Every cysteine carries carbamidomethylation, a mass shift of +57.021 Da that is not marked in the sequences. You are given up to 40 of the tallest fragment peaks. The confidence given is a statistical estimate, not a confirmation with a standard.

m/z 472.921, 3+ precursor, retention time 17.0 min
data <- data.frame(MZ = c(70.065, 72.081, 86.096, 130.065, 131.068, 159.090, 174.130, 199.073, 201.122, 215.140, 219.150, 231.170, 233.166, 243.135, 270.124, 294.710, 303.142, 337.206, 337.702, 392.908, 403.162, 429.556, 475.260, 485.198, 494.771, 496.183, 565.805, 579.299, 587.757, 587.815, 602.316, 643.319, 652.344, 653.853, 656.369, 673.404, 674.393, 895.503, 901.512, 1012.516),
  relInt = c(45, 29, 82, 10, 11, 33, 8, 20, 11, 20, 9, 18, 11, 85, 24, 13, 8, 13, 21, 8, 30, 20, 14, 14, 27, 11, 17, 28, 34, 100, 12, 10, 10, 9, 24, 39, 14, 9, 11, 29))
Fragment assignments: 673.40 is y6, 337.21 is y6^2, 901.51 is y8, 494.77 is y9^2, 587.82 is y10^2, 652.34 is y11^2, 243.14 is b2, 656.37 is y6-NH3, 579.30 is y10-NH3^2, 215.14 is a2, 403.16 is internal EWS, 70.07 is imm. P, 72.08 is imm. V, 86.10 is imm. L/I, 159.09 is imm. W
Matches:
  LEWSEVPSSVRK, probability 0.90
Mods: none
Precursor neutral mass: 1415.741 Da
Order not shown by the fragments: E5-V6, P7-K12

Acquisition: Peptides were generated by digestion with trypsin. Fragmentation method: CID.